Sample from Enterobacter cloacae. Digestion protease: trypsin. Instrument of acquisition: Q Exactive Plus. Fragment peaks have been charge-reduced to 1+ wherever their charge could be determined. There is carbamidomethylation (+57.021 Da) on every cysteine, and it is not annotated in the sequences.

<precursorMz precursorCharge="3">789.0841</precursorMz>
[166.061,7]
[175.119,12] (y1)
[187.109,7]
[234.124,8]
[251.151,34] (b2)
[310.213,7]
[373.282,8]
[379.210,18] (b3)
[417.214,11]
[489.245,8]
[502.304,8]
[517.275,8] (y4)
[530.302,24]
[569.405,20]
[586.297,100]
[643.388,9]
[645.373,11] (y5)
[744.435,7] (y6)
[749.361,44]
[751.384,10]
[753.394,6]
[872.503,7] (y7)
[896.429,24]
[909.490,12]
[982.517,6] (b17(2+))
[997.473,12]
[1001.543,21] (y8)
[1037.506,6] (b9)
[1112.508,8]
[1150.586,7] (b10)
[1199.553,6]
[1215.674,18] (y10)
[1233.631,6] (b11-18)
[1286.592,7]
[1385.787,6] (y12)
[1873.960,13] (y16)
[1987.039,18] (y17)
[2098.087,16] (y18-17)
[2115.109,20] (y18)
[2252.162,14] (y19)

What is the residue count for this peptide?
Peptide length = 20 residues.

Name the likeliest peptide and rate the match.
LHQIEEETGLTIEQVKDINR
Reliability: firm, 99%

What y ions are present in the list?
y1, y4, y5, y6, y7, y8, y10, y12, y16, y17, y18 and y19.